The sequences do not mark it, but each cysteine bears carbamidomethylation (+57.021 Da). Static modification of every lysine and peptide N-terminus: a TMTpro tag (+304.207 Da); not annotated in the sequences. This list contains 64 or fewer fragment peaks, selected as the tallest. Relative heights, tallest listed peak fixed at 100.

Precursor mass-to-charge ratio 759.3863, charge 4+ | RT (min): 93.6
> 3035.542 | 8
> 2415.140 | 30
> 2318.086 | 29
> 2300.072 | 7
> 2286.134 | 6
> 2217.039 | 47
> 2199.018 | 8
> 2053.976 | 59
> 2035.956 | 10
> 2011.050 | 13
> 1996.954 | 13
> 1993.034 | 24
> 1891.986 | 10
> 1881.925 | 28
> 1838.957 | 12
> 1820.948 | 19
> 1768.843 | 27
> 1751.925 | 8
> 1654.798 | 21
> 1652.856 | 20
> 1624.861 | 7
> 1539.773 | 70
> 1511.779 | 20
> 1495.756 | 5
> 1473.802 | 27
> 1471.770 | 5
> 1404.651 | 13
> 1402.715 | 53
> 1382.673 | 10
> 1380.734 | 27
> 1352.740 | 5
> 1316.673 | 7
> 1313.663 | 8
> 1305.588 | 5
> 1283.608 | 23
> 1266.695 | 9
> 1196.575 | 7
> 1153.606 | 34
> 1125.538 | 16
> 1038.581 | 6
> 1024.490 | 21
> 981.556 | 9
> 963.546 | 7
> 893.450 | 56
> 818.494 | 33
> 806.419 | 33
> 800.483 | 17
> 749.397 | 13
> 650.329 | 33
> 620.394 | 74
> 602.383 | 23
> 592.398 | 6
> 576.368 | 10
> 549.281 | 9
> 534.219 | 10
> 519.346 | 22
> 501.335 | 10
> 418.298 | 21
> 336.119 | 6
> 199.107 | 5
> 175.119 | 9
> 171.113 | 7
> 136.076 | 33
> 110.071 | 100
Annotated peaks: no assignments
What it could be: unassigned
Measured neutral mass: 3033.516 Da

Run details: The sample was prepared from Rattus norvegicus. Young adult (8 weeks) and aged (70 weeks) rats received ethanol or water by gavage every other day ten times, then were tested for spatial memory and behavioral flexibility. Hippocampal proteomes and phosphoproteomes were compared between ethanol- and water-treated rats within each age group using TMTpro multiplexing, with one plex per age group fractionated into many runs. Sample details: material: hippocampus; time: aged (70 weeks old at start); tmt mix: ethanol gavage and water gavage rats; fraction: 18. Enzymatic digestion was performed using trypsin. The instrument was Q Exactive HF.